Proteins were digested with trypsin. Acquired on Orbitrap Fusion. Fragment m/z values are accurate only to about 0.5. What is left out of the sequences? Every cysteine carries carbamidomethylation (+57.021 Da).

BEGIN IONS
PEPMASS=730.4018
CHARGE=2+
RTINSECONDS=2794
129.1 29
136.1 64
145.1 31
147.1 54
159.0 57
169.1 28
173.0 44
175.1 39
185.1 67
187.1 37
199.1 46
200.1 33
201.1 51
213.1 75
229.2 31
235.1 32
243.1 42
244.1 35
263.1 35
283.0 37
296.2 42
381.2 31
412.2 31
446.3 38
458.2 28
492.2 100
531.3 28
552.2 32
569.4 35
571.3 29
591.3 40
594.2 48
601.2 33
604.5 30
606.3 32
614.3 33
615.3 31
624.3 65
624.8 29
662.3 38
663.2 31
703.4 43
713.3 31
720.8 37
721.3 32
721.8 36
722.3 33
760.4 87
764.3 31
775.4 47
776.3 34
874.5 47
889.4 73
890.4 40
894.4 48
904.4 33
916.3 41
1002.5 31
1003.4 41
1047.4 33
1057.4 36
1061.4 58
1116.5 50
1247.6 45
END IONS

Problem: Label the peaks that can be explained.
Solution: 175.1: y1 +R, 446.3: y4 +TAV, 703.4: y7 +SAV, 760.4: y8 +G, 889.4: y9 +E, 1002.5: y10 +L, 1116.5: y12 +GG, 1247.6: y13 +M, 624.3: y13^2, 213.1: b2 +VL, 458.2: b5 +MGG, 571.3: b6 +L, 185.1: a2, 721.3: precursor-H2O^2, 890.4: y9 M+1

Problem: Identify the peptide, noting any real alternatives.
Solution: VLMGGLEGSAVTAVR (near certain)

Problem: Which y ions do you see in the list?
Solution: y1, y4, y7, y8, y9, y10, y12 and y13.

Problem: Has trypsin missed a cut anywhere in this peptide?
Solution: It has none.

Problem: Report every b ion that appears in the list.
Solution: b2, b5 and b6.